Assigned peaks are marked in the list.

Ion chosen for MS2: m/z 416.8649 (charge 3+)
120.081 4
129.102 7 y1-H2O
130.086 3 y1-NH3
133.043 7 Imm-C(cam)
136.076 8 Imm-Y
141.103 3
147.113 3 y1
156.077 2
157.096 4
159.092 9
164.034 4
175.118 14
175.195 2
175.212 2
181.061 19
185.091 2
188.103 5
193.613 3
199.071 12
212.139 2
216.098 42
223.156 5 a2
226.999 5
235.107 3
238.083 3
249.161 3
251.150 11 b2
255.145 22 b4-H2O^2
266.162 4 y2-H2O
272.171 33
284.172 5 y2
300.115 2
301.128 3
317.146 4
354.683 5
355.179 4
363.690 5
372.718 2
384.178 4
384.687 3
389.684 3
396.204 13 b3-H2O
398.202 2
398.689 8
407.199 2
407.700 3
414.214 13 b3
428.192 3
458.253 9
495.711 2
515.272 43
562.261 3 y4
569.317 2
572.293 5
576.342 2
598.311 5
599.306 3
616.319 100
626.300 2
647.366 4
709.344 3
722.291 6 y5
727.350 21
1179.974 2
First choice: HLYIC[+57.0215]DYHK
Match probability: 99%
Modifications: carbamidomethylation on C5 | Chemical formula: C57H81N15O15S | Calculated monoisotopic mass: 1247.5757 Da | Mass error: -2.3 ppm | Intensity explained: 20% | Cleavages seen: 6 of 8 | Protein: Histone deacetylase complex subunit SAP30 (SAP30, O75446) | Protein positions: 108-116 | Precursor neutral mass: 1247.573 Da | Residues the ladder does not order: H1-L2, D6-Y7

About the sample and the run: The sample originates from Homo sapiens. Digested with trypsin. Mass spectrometer: Orbitrap Exploris 480. Fragmentation method: HCD.